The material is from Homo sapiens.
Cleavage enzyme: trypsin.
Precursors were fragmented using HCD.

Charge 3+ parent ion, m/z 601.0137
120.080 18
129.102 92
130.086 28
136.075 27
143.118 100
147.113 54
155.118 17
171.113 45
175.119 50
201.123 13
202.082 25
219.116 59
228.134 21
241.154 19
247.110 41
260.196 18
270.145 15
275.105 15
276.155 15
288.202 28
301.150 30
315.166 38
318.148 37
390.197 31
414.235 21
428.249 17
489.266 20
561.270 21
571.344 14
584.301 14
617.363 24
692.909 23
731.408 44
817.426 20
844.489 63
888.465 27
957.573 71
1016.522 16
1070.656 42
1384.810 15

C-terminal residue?
Lysine (K)

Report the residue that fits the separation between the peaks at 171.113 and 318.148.
The distance between the peaks is 147.035, which fits the residue mass of methionine (M) with oxidation, 147.035.

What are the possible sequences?
AVM[Oxidation]VSNILLINKVNEK
P(correct): 0.99
Lower-ranked matches: n/a

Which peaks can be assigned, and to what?
129.102: y1-H2O
130.086: y1-NH3
143.118: a2
147.113: y1
171.113: b2
202.082: int(SN)
219.116: int(VM[Oxidation]-CO)
228.134: int(NI)
247.110: int(VM[Oxidation])
276.155: y2
301.150: int(VSN)
315.166: int(SNI)
318.148: b3
390.197: y3
414.235: y7-NH3^2+
428.249: int(SNIL)
489.266: y4
617.363: y5
692.909: y12^2+
731.408: y6
844.489: y7
957.573: y8
1070.656: y9
1384.810: y12

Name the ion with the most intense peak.
The signal at m/z 143.118 is annotated a2: the first 2 residues (AV), charge 1+, minus CO.